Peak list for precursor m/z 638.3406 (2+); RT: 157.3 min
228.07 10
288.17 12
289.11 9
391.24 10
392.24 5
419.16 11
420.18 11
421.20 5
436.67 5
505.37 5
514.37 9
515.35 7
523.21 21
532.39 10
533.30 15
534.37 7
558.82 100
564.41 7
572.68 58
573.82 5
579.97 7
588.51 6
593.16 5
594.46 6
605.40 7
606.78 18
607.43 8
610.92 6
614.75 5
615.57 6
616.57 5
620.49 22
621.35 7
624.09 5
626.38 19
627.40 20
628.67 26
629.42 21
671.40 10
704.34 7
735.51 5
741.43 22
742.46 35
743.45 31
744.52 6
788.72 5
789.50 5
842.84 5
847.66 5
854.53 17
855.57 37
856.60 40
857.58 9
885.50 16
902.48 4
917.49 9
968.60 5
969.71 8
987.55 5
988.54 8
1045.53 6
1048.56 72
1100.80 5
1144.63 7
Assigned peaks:
1048.56	y9
572.68	b10(2+)
885.50	y8
288.17	y3
228.07	b2
391.24	b3
671.40	y6
988.54	b8
605.40	b5
704.34	b6
1144.63	b10
1045.53	b9
Putative peptide: VQYDVVFHGVL - secure
Chemical formula: C61H90N14O16 | Theoretical neutral mass: 1274.6659 Da | Matched intensity: 25% | Neutral mass: 1274.667 Da | Stretches of unproven order: V1-Q2, D4-V5, F7-H8

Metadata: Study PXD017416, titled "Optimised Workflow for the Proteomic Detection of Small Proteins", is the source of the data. Sample details: organism: Bacillus subtilis; strain: 168 trp+; material: cells; extract: Arg-C digest; method: LTQ Orbitrap Elite, CID. Frag. method: CID. Fragment tolerance: 0.5 m/z.